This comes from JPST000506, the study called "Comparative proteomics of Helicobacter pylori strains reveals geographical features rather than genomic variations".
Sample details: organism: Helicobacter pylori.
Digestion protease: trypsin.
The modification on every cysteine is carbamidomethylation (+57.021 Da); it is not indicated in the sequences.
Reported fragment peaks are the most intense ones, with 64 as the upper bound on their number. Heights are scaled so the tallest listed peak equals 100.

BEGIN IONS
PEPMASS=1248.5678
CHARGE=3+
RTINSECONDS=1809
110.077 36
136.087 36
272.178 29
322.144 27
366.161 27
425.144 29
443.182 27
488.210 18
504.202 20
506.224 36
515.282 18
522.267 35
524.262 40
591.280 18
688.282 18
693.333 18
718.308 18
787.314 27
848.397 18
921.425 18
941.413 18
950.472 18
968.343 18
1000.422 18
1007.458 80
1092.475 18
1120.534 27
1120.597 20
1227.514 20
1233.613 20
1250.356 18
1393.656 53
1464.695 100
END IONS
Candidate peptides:
#1 ASTTYIATDEDREGEAIGYHVACLIGGELESYPR, probability 60%
Neutral mass: 3742.682 Da
Assigned peaks:
506.224	b5-H2O
522.267	y4
718.308	b13-H2O 2+
950.472	y8
1393.656	y12
1464.695	y13